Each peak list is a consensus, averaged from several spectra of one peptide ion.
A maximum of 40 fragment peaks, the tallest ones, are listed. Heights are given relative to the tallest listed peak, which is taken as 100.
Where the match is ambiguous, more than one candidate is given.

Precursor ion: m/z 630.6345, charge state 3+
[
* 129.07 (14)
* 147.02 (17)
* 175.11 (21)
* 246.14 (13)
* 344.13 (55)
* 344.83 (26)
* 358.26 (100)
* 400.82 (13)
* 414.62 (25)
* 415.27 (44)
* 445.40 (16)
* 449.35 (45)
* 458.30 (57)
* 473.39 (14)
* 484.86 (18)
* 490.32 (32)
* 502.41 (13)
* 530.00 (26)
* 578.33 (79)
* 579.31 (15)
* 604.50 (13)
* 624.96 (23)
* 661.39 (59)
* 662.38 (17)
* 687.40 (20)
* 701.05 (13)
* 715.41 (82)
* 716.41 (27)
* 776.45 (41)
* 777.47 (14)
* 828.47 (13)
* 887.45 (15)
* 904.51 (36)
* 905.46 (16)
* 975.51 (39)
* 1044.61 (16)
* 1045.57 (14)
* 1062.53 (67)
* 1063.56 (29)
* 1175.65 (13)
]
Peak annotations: 175.11 y(1) +R | 246.14 y(2) +A | 490.32 y(4) +PF | 604.50 y(5) +N | 661.39 y(6) +G | 776.45 y(7) +D | 904.51 y(8) +Q | 975.51 y(9) +A | 1062.53 y(10) +S | 1175.65 y(11) +L | 415.27 b(3) +REE | 578.33 b(4) +Y | 715.41 b(5) +H | 358.26 b(5)++ | 828.47 b(6) +L | 414.62 b(6)++ | 458.30 b(7)++ +S | 701.05 b(12)++ | 473.39 y(4)-NH3 | 484.86 b(8)-H2O++ | 687.40 a(5) | 887.45 a(7) or y(8)-NH3 | 624.96 p-H2O+++ | 579.31 b(4) M+1 | 662.38 y(6) M+1 | 716.41 b(5) M+1 | 777.47 y(7) M+1 | 905.46 y(8) M+1 | 1063.56 y(10) M+1
Sequence: REEYHLSAQDGNPFAR
Chance of being right: 99%
Matched intensity: 79%
Cleavages seen: 12 of 15
Residues whose order the peaks leave open: R1-E3, P13-F14

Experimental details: The sample material stems from Zea mays. Acquired with HCD fragmentation. The fragment scans are low resolution (about ±0.5 m/z).